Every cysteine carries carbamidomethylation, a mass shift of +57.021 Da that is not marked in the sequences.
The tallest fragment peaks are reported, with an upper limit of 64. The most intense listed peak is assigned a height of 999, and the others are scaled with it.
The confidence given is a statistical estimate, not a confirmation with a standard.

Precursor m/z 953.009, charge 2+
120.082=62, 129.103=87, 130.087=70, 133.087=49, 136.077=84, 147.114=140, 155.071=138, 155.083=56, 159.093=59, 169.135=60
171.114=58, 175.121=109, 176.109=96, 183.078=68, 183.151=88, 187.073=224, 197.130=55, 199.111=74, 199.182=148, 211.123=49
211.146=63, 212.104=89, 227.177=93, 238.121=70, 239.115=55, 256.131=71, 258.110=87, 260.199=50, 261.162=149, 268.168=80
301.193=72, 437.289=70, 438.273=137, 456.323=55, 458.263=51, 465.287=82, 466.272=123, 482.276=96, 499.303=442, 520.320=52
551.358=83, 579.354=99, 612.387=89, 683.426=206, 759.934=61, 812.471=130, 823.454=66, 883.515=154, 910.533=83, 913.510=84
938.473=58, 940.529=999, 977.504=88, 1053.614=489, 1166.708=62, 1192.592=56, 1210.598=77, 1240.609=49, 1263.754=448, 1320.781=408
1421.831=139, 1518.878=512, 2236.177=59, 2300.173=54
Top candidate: EAGEPTGPILGAEALPGGLR - 99%
Explained intensity: 69%
Cleavages seen: 14 of 19
Source protein: Microtubule-associated protein 1A (MAP1A, P78559)
Residues: 1104-1123
Peptide ends: one end was not made by the enzyme
Order not shown by the fragments: E1-G3, P16-L19
Labelled peaks:
120.082=62 "?", 129.103=87 "?", 130.087=70 "?", 133.087=49 "?", 136.077=84 "?", 147.114=140 "?", 155.071=138 "?", 155.083=56 "int. GP", 159.093=59 "?", 169.135=60 "?"
171.114=58 "int. LG", 175.121=109 "y1", 176.109=96 "?", 183.078=68 "b2-H2O", 183.151=88 "int. PI-CO", 187.073=224 "int. GE", 197.130=55 "?", 199.111=74 "int. PT", 199.182=148 "int. IL-CO", 211.123=49 "?"
211.146=63 "int. PI", 212.104=89 "int. PGG", 227.177=93 "int. IL", 238.121=70 "int. PTG-H2O", 239.115=55 "?", 256.131=71 "int. PTG", 258.110=87 "b3", 260.199=50 "?", 261.162=149 "?", 268.168=80 "int. GPI"
301.193=72 "?", 437.289=70 "?", 438.273=137 "?", 456.323=55 "?", 458.263=51 "?", 465.287=82 "?", 466.272=123 "int. PTGPI", 482.276=96 "y5-NH3", 499.303=442 "y5", 520.320=52 "?"
551.358=83 "?", 579.354=99 "int. PTGPIL", 612.387=89 "y6", 683.426=206 "y7", 759.934=61 "?", 812.471=130 "y8", 823.454=66 "?", 883.515=154 "y9", 910.533=83 "?", 913.510=84 "?"
938.473=58 "?", 940.529=999 "y10", 977.504=88 "?", 1053.614=489 "y11", 1166.708=62 "y12", 1192.592=56 "?", 1210.598=77 "?", 1240.609=49 "?", 1263.754=448 "y13", 1320.781=408 "y14"
1421.831=139 "y15", 1518.878=512 "y16", 2236.177=59 "?", 2300.173=54 "?"

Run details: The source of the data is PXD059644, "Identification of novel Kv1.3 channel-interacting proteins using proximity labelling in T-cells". Taxonomy: Homo sapiens. Experimental condition: strain: Jurkat clone E6-1; material: cells; medium: RPMI-1640 with 10% FBS. The peptides result from digestion with trypsin. Spectra from Q Exactive. Multiply charged fragments may be listed at their singly charged m/z, since the data were charge-deconvoluted.